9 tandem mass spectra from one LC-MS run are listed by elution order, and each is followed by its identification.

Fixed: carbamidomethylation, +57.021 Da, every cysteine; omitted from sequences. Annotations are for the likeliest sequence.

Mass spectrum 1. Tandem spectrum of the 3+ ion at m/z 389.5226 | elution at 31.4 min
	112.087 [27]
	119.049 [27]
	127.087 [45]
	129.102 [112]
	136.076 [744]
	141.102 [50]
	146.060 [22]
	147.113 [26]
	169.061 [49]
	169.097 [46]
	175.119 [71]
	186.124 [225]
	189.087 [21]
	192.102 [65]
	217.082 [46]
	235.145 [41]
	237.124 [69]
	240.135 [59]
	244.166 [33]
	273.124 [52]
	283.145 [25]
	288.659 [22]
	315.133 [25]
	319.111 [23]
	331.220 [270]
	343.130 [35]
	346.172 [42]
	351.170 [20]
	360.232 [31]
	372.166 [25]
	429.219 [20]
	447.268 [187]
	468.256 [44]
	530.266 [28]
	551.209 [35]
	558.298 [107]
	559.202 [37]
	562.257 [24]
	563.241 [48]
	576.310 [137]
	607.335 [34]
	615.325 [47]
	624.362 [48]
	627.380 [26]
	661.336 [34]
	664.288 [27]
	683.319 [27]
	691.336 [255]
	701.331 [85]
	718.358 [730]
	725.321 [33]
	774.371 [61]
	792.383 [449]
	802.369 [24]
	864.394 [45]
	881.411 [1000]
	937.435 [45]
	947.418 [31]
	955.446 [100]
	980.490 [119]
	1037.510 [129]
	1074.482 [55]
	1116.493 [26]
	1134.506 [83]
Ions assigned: y1+ +R at 175.119, y2+ +R at 331.220, y5+ +NTD at 661.336, y6+ +G at 718.358, y8+ +VY at 980.490, y9+ +G at 1037.510, y3-NH3+ at 429.219, y4-NH3+ at 530.266, y6-NH3+ at 701.331, y6-NH3++ at 351.170, y7-NH3+ at 864.394, b2-H2O+ at 169.061, internal TD-CO at 189.087, internal TD at 217.082, imm(R-NH3) at 112.087, imm(Y) at 136.076
Best hit: EGVYGNTDRR (99%)

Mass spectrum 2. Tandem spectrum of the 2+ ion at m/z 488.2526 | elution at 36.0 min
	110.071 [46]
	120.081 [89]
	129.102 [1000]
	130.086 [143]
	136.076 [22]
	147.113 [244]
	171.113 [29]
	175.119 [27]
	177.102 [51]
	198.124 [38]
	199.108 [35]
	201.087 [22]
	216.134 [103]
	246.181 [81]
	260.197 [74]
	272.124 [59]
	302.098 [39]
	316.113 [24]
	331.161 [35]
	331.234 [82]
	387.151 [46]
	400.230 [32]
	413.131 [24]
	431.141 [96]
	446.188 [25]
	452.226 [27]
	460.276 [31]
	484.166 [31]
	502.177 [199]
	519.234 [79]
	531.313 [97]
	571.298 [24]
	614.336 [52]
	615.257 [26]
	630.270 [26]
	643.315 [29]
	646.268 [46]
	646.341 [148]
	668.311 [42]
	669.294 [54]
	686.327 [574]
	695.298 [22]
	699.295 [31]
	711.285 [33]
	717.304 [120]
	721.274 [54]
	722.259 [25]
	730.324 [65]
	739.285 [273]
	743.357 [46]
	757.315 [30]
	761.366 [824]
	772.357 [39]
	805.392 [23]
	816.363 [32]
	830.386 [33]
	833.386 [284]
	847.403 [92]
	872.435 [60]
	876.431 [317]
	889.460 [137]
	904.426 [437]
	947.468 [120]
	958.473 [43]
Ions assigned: y1+ +K at 147.113, y2+ +V at 246.181, y7+ at 847.403, b6+ at 730.324, y1-H2O+ at 129.102, y1-NH3+ at 130.086, y7-NH3+ at 830.386, a2+ at 216.134
Best hit: KDELEDVK (90%)

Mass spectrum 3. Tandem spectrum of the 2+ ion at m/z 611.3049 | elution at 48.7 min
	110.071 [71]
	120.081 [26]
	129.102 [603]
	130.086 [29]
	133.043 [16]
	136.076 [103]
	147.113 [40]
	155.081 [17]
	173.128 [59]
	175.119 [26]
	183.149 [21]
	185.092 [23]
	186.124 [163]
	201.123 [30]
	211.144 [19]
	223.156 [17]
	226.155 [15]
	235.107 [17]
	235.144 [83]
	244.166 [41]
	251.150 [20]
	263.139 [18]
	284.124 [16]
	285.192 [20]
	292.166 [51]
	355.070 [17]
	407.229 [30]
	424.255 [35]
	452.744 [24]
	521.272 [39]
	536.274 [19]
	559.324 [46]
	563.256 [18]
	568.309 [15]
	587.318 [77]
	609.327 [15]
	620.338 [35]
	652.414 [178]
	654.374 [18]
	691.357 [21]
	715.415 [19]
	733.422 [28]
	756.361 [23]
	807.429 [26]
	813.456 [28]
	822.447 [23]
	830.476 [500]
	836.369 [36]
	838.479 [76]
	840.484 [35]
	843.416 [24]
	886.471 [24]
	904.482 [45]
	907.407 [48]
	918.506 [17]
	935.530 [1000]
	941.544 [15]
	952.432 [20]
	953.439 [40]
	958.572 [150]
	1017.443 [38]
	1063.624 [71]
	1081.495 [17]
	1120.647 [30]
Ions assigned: y1+ +K at 147.113, y3+ +M[Oxidation]L at 407.229, y4+ +E at 536.274, y7+ +GTI at 807.429, y8+ +P at 904.482, y8++ at 452.744, y1-H2O+ at 129.102, y1-NH3+ at 130.086, y8-CH4SO+ at 840.484, y8-H2O+ at 886.471, b2-H2O+ at 185.092
Best hit: TTDPGTIEM[Oxidation]LK (90%)

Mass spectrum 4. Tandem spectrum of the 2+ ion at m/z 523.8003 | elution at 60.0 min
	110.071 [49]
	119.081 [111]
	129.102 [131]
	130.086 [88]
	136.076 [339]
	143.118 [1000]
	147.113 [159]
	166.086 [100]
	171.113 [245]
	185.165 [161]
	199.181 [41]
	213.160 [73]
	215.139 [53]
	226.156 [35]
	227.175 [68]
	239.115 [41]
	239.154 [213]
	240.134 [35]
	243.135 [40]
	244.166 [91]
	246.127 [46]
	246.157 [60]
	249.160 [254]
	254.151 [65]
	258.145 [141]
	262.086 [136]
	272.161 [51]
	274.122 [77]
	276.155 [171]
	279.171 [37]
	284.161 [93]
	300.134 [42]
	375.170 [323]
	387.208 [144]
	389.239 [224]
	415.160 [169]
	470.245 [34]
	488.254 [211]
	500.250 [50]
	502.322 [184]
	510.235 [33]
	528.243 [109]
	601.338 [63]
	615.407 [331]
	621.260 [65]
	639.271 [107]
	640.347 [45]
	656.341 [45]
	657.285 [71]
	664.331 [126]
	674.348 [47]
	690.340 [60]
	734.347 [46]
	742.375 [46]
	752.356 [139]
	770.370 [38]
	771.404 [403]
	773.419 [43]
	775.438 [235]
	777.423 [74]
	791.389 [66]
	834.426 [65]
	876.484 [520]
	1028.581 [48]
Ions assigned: y1+ +K at 147.113, y2+ +E at 276.155, y3+ +I at 389.239, y4+ +L at 502.322, y5+ +L at 615.407, y6+ +C at 775.438, y7+ +T at 876.484, b2+ +GI at 171.113, b3+ +T at 272.161, y1-H2O+ at 129.102, y1-NH3+ at 130.086, y2-H2O+ at 258.145, b3-H2O+ at 254.151, b6-H2O+ at 640.347, a2+ at 143.118, a3+ at 244.166, internal LL-CO at 199.181, internal IT at 215.139, internal LL at 227.175, internal IE at 243.135, internal CL-CO at 246.127, internal TC at 262.086, internal CL at 274.122, internal ITC at 375.170, internal CLL at 387.208, internal ITCL at 488.254
Best hit: GITCLLIEK (99%)

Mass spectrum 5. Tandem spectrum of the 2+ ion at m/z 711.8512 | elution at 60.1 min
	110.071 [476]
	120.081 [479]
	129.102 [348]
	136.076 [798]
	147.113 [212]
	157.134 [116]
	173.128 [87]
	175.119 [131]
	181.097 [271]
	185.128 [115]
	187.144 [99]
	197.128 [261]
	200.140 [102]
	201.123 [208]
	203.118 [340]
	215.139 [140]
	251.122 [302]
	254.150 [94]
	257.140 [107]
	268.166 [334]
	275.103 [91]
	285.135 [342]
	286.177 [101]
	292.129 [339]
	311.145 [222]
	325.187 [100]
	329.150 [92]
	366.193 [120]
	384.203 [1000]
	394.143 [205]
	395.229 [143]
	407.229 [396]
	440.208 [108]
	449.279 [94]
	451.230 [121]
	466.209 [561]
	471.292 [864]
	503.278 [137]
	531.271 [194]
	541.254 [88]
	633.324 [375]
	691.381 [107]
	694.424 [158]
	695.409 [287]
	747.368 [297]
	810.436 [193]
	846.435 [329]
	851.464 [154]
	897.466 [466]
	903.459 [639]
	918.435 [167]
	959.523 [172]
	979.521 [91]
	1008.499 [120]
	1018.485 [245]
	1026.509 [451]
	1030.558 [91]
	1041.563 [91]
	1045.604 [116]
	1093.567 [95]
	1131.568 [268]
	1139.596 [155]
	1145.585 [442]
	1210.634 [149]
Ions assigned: y1+ +K at 147.113, y6+ at 691.381, y8+ +PD at 903.459, y9+ +D at 1018.485, y10+ +I at 1131.568, b2+ +YQ at 292.129, y1-H2O+ at 129.102, b2-NH3+ at 275.103, imm(Y) at 136.076
Best hit: YQIDPDLTCLGK (90%)

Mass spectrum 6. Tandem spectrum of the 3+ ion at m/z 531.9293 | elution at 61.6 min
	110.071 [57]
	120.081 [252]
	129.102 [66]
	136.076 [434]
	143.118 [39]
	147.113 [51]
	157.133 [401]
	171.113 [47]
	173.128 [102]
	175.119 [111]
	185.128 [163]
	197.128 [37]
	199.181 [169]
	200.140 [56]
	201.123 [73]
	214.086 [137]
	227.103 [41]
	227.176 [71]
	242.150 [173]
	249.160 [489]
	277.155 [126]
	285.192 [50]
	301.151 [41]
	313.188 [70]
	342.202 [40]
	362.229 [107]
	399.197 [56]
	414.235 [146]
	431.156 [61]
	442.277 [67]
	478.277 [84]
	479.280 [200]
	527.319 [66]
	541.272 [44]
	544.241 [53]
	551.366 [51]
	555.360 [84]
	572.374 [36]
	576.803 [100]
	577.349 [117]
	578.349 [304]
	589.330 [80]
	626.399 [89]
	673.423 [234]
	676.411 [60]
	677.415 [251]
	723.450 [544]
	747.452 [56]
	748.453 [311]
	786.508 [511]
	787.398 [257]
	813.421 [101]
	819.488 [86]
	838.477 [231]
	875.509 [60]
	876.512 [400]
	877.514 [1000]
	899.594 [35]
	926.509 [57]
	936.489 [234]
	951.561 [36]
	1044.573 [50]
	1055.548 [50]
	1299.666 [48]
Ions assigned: y1+ +R at 175.119, y5+ at 589.330, y7+ +SH at 813.421, y8+ +L at 926.509, y9+ +E at 1055.548, y10++ +P at 576.803, y11+ +F at 1299.666, imm(H) at 110.071, imm(F) at 120.081
Best hit: FM[Oxidation]FPELSHTIAER (90%)

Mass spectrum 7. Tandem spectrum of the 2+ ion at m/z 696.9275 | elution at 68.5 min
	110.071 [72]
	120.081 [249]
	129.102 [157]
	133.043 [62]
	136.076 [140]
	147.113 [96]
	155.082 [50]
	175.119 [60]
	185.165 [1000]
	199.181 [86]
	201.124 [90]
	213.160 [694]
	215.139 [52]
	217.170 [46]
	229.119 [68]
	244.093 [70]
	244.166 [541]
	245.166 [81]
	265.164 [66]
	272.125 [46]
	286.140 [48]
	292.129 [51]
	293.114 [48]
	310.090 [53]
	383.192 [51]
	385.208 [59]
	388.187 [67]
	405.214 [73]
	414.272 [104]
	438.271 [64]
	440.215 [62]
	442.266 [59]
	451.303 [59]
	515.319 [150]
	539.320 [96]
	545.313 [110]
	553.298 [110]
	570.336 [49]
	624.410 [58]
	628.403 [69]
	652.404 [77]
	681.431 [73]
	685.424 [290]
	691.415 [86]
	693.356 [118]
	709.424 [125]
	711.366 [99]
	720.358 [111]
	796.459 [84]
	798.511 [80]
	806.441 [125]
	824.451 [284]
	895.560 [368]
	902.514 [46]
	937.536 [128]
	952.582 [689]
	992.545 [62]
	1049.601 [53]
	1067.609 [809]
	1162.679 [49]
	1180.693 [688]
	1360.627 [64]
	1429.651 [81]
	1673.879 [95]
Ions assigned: y1+ +K at 147.113, y2+ +P at 244.166, y4+ +GI at 414.272, y5+ +T at 515.319, y6+ +I at 628.403, y7+ +G at 685.424, y8+ +L at 798.511, y9+ +P at 895.560, y10+ +G at 952.582, y11+ +D at 1067.609, y12+ +I at 1180.693, b2+ +VI at 213.160, y1-H2O+ at 129.102, y11-H2O+ at 1049.601, y12-H2O+ at 1162.679, a2+ at 185.165, internal GP at 155.082, internal ID-CO at 201.124, internal IT at 215.139, internal ID at 229.119, internal IDG at 286.140, internal IDGP at 383.192, internal PLGITG at 539.320
Best hit: VIIDGPLGITGIPK (99%)

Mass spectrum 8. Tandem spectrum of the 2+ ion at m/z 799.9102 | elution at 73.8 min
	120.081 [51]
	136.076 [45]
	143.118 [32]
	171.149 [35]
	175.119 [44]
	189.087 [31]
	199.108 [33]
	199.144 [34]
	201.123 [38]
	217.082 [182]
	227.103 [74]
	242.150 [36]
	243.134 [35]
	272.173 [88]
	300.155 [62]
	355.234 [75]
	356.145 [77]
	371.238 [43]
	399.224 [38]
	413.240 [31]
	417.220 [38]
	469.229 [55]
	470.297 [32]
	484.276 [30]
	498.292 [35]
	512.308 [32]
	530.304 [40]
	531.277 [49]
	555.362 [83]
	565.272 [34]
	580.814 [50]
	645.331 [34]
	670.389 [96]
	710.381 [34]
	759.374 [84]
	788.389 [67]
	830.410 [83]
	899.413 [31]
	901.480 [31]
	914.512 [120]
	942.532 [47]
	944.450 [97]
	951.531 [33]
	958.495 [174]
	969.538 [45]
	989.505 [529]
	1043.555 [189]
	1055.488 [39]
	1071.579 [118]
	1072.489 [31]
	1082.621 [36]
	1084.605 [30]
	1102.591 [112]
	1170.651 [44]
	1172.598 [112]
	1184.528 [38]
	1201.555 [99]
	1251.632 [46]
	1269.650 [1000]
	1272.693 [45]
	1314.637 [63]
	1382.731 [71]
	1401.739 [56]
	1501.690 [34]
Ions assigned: y1+ +R at 175.119, y2+ +P at 272.173, y3+ +V at 371.238, y5+ +AL at 555.362, y6+ +D at 670.389, y8+ +LM at 914.512, y9+ +E at 1043.555, y10+ +E at 1172.598, y11+ +P at 1269.650, y12+ +I at 1382.731, b2+ +SE at 217.082, y11-H2O+ at 1251.632, a2+ at 189.087, internal PE-CO at 199.108, internal PE at 227.103, internal EI at 243.134, internal DAL at 300.155, internal PEE at 356.145, internal DALV at 399.224, internal EIPE at 469.229
Best hit: SEIPEELMDALVPR (99%)
Likely interfering peptide: VVEGLLPVLDNFER/2 at m/z 800.44, with b2+ at 199.144, b5+ at 498.292, y4+ at 565.272, y8+ at 989.505, y9+ at 1102.591, y11+ at 1272.693, y12+ at 1401.739

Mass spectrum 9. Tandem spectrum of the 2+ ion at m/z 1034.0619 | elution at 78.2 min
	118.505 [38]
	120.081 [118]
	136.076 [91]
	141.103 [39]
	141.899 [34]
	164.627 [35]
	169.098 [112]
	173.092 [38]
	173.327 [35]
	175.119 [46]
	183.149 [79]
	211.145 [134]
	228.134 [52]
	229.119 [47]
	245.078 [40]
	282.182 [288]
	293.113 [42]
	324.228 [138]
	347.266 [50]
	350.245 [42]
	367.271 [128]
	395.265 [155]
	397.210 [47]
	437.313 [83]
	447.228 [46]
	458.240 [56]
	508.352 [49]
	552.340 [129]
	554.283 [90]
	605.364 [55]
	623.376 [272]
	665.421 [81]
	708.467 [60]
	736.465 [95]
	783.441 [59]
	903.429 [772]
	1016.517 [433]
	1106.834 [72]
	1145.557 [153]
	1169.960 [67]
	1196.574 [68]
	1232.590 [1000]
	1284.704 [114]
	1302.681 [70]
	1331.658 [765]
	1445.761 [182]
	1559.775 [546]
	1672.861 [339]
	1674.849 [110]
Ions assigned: y1+ +R at 175.119, y8+ at 903.429, y9+ +I at 1016.517, y10+ +E at 1145.557, y11+ +S at 1232.590, y12+ +V at 1331.658, y14+ +DI at 1559.775, y15+ +L at 1672.861, b2+ +AP at 169.098, b3+ +L at 282.182, b4+ +I at 395.265, b5+ +L at 508.352, b6+ +D at 623.376, b7+ +I at 736.465, b6-H2O+ at 605.364, a2+ at 141.103, a4+ at 367.271, a7+ at 708.467, internal PL-CO at 183.149, internal PL at 211.145, internal LD at 229.119, internal PLI at 324.228, internal PLIL at 437.313, internal PLILD at 552.340, internal PLILDI at 665.421
Best hit: APLILDIVSEIPAGTWSER (99%)

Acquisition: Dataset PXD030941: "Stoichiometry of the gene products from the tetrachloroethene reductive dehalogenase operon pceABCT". Cell-free extracts and soluble and membrane fractions from cultures grown on H2 with tetrachloroethene were analysed by discovery shotgun proteomics. These runs guided peptide selection for a targeted, heavy-peptide quantification. Proteolysis: trypsin. MS used: Orbitrap Exploris 480.